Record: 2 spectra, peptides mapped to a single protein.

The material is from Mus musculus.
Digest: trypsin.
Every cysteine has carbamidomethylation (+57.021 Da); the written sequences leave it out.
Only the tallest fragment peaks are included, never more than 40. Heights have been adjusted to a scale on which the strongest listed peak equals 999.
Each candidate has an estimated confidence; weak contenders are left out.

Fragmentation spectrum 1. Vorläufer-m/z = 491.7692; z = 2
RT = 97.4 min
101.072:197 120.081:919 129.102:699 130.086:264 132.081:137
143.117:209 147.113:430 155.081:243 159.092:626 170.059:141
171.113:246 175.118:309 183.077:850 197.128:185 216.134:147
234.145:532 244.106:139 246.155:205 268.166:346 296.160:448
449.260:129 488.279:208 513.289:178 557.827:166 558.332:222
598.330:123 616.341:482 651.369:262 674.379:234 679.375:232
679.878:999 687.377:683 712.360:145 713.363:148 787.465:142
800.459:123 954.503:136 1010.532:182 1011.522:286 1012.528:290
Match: [Formyl]-GPLAQIEAR (85%)
Marked peaks: b2 183.077; y6 687.377; y5 616.341; b3 296.160; a3 268.166; y1 175.118; a2 155.081; y4 488.279; y2 246.155; immonium Q 101.072; y8++ 449.260; y5-H2O 598.330; y7 800.459

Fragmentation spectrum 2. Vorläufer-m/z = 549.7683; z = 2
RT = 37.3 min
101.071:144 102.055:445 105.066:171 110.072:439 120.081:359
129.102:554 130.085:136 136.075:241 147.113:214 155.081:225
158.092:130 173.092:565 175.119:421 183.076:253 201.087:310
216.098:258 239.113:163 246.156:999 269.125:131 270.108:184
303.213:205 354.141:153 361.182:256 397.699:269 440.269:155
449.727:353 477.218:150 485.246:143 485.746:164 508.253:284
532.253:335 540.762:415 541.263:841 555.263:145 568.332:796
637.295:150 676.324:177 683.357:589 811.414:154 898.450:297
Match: EASQDGAHRK (99%)
Marked peaks: y5 568.332; y6 683.357; a2 173.092; y1-H2O 129.102; a1 102.055; immonium H 110.072; p-H2O++ 540.762; y8++ 449.727; b2 201.087; y8 898.450; y7-NH3++ 397.699; SQ internal 216.098; b2-H2O 183.076; y1 147.113; y2 303.213; b3-H2O 270.108; y9++ 13C 485.746; y3 440.269; y7 811.414; immonium Q 101.071; y9++ 485.246; y1-NH3 130.085

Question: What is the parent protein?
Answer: Protein-cysteine N-palmitoyltransferase HHAT-like protein (Hhatl, Q9D1G3).

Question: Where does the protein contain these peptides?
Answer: EASQDGAHRK (32-41), GPLAQIEAR (409-417).

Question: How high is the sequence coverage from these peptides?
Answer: 4%, that is 19 of 503 residues.